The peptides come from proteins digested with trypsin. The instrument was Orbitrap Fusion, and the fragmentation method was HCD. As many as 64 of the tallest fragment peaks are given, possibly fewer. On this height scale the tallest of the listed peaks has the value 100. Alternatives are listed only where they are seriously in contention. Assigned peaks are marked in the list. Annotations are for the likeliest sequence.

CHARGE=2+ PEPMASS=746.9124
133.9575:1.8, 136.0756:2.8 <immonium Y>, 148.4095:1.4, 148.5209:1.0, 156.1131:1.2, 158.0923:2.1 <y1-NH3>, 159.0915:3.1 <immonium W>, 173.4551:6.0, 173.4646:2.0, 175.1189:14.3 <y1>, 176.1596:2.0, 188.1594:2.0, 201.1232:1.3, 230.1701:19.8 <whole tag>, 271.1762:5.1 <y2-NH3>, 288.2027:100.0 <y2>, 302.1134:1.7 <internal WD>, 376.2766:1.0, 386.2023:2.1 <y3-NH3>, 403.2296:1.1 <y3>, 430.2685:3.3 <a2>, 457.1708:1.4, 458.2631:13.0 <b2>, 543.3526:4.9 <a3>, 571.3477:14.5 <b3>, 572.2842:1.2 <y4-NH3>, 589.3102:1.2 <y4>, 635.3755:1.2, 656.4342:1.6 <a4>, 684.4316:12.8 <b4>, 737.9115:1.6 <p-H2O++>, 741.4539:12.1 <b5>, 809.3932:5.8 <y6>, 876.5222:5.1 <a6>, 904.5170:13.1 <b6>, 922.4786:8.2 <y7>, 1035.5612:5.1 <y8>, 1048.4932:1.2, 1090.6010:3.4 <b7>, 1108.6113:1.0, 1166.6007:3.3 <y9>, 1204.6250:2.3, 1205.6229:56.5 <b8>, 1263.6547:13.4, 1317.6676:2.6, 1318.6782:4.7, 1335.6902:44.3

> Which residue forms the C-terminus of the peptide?
R, that is, arginine.

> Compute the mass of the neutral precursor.
Neutral mass = 2 × (m/z − 1.00728) = 1491.810 Da.

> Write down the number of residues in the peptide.
The peptide is 10 residues long.

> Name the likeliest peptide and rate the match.
  (tmt)-PMILGYWDIR 0.99